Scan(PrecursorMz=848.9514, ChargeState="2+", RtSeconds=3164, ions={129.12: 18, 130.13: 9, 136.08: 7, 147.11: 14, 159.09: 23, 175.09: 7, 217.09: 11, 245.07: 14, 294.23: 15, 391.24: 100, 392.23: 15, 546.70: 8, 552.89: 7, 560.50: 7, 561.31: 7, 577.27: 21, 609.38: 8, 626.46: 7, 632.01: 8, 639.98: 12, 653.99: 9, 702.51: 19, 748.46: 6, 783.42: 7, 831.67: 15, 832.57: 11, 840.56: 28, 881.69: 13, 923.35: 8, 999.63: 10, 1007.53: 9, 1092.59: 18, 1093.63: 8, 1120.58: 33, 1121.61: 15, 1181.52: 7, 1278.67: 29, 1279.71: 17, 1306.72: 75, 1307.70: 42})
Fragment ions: 129.12 a1 or y1-18 | 147.11 y1 | 159.09 Imm-W | 294.23 y2 | 391.24 y3 | 392.23 y3+i | 561.31 b4 | 577.27 y4 | 653.99 b10^2 | 702.51 b11^2 | 1007.53 b8 | 1092.59 a9 | 1120.58 b9 | 1121.61 b9+i | 1278.67 a10 | 1306.72 b10 | 1307.70 b10+i
Call: RFKEANNFLWPFK, 99%
Modified residues: none; Monoisotopic mass: 1695.8885 Da; Error: -0.2 ppm; From protein: Large ribosomal subunit protein uL30 (Rpl7, P14148); Taxon: Mus musculus; Order not fixed by the main ion series: R1-E4, A5-F8

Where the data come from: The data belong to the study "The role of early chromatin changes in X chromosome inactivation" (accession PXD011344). This one is from Mus musculus. Recorded for this sample: strain: TX1072 female embryonic stem cell line or derived clone; material: embryonic stem cell nuclear extract; extract: anti-FLAG immunoprecipitation, on-bead digest. Digestion protease: trypsin. Spectra were acquired by HCD fragmentation; the instrument was Orbitrap Fusion. Fragment m/z values are accurate only to about 0.5.